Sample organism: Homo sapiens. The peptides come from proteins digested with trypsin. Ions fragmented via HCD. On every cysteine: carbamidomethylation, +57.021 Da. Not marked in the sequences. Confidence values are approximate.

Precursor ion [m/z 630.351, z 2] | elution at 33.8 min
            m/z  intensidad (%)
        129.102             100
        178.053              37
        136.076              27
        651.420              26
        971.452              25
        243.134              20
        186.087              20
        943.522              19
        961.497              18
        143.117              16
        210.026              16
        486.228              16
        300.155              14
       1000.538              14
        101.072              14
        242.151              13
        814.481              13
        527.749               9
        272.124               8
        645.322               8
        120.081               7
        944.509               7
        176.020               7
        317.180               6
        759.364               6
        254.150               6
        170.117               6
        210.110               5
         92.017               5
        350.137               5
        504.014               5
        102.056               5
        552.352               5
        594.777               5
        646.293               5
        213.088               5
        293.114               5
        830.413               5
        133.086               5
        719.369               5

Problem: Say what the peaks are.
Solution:
101.072	imm(Q)
102.056	imm(E)
136.076	imm(Y)
143.117	a2
242.151	y2-H2O
243.134	y2-NH3
254.150	int PGV
300.155	y3-NH3
317.180	y3
552.352	b6
645.322	int PGVVYE
651.420	b7
814.481	b8
943.522	b9
961.497	y9
1000.538	b10

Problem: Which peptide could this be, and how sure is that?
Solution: GLKPGVVYEGQL
Confidence in the match: 99%

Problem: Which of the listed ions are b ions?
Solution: b6, b7, b8, b9 and b10.

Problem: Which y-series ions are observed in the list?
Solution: y3 and y9.

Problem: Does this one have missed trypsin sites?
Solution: It has none.